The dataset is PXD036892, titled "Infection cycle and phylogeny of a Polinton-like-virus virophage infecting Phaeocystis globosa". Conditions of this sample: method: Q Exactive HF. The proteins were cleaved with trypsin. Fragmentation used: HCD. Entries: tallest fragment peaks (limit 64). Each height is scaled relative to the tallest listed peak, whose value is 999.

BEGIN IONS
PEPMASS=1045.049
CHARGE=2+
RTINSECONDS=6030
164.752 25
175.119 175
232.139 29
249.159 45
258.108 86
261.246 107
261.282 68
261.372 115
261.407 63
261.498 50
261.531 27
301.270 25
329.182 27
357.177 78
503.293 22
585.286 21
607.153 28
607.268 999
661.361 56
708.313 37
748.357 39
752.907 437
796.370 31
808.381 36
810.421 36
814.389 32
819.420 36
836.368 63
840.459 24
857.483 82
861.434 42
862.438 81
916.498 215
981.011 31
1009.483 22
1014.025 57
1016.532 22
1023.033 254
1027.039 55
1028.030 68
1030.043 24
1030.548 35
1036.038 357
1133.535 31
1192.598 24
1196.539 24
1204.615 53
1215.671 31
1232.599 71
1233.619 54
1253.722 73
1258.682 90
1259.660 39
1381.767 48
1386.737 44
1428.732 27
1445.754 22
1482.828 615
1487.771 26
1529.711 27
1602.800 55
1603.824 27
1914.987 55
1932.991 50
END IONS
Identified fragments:
y1 175.119
y2 232.139
b3 258.108
a4 329.182
b4 357.177
y5 503.293
b6 607.268
y7 661.361
b7 708.313
a9 808.381
y17(2+) 810.421
b9 836.368
y9-17 840.459
y9 857.483
y19(2+) 916.498
y20(2+) 981.011
y21(2+) 1016.532
prec-18(2+) 1036.038
b12 1133.535
a13 1204.615
b13 1232.599
y13 1253.722
y15 1381.767
b15 1428.732
y16 1482.828
y17-17 1602.800
b21 1914.987
Peptide matches:
1. GAEVIDTGAPISVPVGTGTLGR with a sodium ion in place of a proton (+21.982 Da); the site is not settled (high, 90%)
Source protein: ATP synthase subunit beta, chloroplastic (atpB, R9ZU48); Position in protein: 71-92